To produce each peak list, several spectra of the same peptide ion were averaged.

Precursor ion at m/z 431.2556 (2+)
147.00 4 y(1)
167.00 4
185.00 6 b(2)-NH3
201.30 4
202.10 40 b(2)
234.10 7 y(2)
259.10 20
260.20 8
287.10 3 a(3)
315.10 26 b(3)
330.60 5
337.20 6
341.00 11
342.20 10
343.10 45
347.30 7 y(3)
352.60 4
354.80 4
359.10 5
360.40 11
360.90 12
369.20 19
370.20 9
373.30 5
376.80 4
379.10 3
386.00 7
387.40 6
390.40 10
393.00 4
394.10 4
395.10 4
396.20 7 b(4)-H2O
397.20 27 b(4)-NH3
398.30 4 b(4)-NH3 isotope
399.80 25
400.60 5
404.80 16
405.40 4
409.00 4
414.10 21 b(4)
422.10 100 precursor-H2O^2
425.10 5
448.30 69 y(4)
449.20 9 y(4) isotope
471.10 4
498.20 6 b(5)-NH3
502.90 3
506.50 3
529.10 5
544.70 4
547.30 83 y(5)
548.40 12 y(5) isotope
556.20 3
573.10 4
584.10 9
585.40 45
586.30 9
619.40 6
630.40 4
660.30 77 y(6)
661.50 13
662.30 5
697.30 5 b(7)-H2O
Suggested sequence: SNLVTLSK
Confidence: 99%
Other candidates: none
Mods: none | Formula: C37H68N10O13 | Share of listed intensity explained: 56% | Protein: rDNA transcriptional regulator pol5 (pol5, O60094) | Order not shown by the fragments: S1-N2

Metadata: The sample is from Schizosaccharomyces pombe. The fragmentation method was CID. MS2 resolution: low (0.5 m/z tolerance).